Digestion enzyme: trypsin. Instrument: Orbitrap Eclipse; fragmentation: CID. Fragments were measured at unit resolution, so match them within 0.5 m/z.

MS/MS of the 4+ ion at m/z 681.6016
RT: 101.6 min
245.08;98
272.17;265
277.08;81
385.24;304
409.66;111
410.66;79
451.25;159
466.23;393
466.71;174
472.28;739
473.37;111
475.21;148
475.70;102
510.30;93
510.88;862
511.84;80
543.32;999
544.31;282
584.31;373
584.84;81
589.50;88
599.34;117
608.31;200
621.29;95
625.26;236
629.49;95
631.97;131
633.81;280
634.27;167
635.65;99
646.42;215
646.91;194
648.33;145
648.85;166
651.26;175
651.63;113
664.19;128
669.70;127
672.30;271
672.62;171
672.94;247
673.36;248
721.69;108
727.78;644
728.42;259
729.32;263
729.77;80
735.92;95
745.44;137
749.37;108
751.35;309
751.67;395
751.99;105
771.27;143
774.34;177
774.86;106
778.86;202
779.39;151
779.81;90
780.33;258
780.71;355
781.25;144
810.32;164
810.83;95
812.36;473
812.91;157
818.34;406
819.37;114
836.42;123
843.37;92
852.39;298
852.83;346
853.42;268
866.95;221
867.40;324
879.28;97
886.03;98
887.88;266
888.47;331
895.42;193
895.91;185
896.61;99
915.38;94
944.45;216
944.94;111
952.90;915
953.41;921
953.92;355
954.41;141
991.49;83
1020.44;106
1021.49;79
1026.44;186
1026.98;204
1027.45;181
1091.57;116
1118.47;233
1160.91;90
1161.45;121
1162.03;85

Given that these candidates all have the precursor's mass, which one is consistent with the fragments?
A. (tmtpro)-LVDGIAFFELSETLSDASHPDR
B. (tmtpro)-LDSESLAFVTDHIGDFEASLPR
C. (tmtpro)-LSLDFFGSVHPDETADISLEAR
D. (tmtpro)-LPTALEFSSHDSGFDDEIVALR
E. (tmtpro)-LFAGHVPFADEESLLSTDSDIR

Candidate B.

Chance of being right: 99%
Ion assignments: y2+ = 272.17 | y3+ = 385.24 | y4+ = 472.28 | y4+ 13C = 473.37 | y5+ = 543.32 | y5+ 13C = 544.31 | y11++ = 621.29 | y6+ = 672.30 | y13++ = 729.32 | b4+ = 749.37 | y14++ = 778.86 | b12++ = 810.32 | b5+ = 836.42 | y15++ = 852.83 | b13++ = 867.40 | y16++ = 887.88 | b14++ = 895.42 | b15++ = 953.41 | y9+ = 991.49 | b16++ = 1026.44